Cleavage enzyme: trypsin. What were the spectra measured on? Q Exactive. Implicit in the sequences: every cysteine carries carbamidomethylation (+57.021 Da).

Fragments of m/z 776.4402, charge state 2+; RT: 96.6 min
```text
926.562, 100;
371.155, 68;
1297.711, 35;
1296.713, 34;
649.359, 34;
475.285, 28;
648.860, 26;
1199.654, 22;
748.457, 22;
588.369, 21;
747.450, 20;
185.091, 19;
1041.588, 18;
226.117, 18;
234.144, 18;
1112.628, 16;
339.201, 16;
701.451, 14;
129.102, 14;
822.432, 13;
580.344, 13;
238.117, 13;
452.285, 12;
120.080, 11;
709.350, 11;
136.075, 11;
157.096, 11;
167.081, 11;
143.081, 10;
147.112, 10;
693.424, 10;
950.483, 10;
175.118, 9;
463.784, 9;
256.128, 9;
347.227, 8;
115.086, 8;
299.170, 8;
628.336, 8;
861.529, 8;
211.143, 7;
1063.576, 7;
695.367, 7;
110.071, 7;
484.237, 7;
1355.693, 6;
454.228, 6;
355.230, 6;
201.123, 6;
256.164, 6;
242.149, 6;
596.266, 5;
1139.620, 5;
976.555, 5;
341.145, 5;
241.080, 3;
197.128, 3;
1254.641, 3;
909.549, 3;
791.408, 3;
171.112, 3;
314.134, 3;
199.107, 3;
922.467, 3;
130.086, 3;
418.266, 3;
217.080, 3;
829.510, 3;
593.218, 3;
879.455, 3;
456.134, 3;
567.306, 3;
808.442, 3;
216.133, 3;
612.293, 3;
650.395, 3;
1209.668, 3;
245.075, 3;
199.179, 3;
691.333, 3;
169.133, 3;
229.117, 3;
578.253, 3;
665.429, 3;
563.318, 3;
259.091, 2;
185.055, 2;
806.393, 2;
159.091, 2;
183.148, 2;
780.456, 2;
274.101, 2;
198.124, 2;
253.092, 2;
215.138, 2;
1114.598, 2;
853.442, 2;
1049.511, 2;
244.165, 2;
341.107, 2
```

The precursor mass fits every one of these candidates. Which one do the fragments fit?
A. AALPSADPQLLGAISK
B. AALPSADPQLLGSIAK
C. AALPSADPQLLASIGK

The answer is A, AALPSADPQLLGAISK.

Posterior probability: 99%
Peak identities:
- y1, 147.112
- y2, 234.144
- y3, 347.227
- y4, 418.266
- y5, 475.285
- y6, 588.369
- y7, 701.451
- y8, 829.510
- y9, 926.562
- y9^2, 463.784
- y10, 1041.588
- y11, 1112.628
- y12, 1199.654
- y13, 1296.713
- y13^2, 648.860
- b2, 143.081
- b3, 256.164
- y1-H2O, 129.102
- y1-NH3, 130.086
- y2-H2O, 216.133
- a2, 115.086
- internal PSA-H2O, 238.117
- internal LGA, 242.149
- internal PSA, 256.128
- internal SAD, 274.101
- internal PQL, 339.201
- internal DPQ, 341.145
- internal QLL, 355.230
- internal PSAD, 371.155
- internal PQLL, 452.285
- internal DPQL, 454.228
- internal PQLLGA, 580.344
- internal PSADPQ, 596.266
- y13^2 M+1, 649.359
- y13 M+1, 1297.711